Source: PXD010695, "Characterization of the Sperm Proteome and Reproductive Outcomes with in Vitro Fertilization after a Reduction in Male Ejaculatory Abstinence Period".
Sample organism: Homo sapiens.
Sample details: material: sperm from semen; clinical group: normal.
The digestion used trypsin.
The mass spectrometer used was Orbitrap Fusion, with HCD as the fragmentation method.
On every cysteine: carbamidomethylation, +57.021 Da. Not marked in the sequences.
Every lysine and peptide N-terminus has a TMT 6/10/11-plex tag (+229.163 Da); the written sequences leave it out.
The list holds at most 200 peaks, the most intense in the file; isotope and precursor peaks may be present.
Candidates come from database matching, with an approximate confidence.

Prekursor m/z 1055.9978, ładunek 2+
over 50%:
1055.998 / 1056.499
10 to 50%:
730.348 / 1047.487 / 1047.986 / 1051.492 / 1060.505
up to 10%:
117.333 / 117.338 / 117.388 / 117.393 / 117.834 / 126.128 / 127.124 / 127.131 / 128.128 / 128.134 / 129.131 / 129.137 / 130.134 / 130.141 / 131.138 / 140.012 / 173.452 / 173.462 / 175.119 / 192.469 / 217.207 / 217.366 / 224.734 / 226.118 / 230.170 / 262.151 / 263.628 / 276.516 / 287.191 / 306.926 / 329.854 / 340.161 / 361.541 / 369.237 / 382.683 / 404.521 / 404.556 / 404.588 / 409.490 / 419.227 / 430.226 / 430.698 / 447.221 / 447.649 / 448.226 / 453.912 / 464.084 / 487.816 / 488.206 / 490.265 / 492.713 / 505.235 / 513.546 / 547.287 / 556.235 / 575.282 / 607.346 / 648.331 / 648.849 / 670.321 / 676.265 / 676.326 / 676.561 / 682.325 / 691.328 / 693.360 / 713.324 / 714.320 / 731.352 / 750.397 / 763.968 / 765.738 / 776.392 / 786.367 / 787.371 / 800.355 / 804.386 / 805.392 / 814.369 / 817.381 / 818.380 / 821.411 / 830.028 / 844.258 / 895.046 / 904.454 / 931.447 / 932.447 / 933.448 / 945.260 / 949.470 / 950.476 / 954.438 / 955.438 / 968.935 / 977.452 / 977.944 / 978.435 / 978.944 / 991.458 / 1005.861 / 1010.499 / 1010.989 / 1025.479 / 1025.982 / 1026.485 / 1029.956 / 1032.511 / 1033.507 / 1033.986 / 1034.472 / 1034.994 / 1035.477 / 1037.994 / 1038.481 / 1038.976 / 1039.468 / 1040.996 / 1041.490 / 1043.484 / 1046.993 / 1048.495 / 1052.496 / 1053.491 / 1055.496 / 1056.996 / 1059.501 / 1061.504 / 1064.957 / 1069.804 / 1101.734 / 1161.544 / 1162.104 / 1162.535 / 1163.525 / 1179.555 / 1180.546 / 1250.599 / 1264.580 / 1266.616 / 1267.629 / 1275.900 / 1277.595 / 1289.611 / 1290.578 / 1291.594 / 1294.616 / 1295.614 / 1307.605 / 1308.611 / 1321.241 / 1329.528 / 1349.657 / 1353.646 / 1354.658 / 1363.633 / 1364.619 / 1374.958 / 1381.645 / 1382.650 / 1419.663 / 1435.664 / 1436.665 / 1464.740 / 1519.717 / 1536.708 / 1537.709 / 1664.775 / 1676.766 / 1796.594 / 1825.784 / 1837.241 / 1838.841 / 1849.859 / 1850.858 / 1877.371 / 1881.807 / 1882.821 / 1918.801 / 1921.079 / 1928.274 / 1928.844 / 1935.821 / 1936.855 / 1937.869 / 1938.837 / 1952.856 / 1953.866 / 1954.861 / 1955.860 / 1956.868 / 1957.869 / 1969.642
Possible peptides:
* GCQTQQQPHSPQNESR - very high
Mods: only the fixed ones
Mass error: -0.1 ppm
Explained intensity: 79%
Cleavages seen: 13 of 15
Protein's organism: Homo sapiens
Order not fixed by the main ion series: P11-Q12, N13-E14
What each peak is: 175.119 (y1), 262.151 (y2), 505.235 (y4), 730.348 (y6), 817.381 (y7), 954.438 (y8), 1051.492 (y9), 1179.555 (y10), 1307.605 (y11), 1435.664 (y12), 1536.708 (y13), 1664.775 (y14), 287.191 (b1), 447.221 (b2), 575.282 (b3), 676.326 (b4), 804.386 (b5), 932.447 (b6), 1060.505 (b7), 1294.616 (b9), 1381.645 (b10), 691.328 (b10++), 1849.859 (b14), 968.935 (b15++), 488.206 (y4-NH3), 713.324 (y6-NH3), 800.355 (y7-NH3), 1034.472 (y9-NH3), 1161.544 (y10-H2O), 1290.578 (y11-NH3), 786.367 (b5-H2O), 1043.484 (b7-NH3), 1277.595 (b9-NH3), 1363.633 (b10-H2O), 1364.619 (b10-NH3), 682.325 (b10-H2O++), 419.227 (a2), 547.287 (a3), 648.331 (a4), 776.392 (a5), 904.454 (a6), 1032.511 (a7), 1266.616 (a9), 1353.646 (a10), 1046.993 (parent-H2O++), 1047.487 (parent-NH3++), 1055.998 (parent++), 226.118 (internal QP), 340.161 (internal PQN), 556.235 (internal PQNES), 230.170 (cleaved tag), 126.128 (reporter ion), 127.124 (reporter ion), 127.131 (reporter ion), 128.128 (reporter ion), 128.134 (reporter ion), 129.131 (reporter ion), 129.137 (reporter ion), 130.134 (reporter ion), 130.141 (reporter ion), 131.138 (reporter ion), 448.226 (b2 M+1), 731.352 (y6 M+1), 805.392 (b5 M+1), 818.380 (y7 M+1), 933.448 (b6 M+1), 955.438 (y8 M+1), 1033.507 (a7 M+1), 1035.477 (y9-NH3 M+1), 1047.986 (parent-NH3++ M+1), 1048.495 (parent-NH3++ M+2), 1052.496 (y9 M+1), 1053.491 (y9 M+2), 1056.499 (parent++ M+1), 1056.996 (parent++ M+2), 1061.504 (b7 M+1), 1267.629 (a9 M+1), 1295.614 (b9 M+1), 1308.611 (y11 M+1), 1354.658 (a10 M+1), 1382.650 (b10 M+1), 1436.665 (y12 M+1), 1537.709 (y13 M+1), 1850.858 (b14 M+1)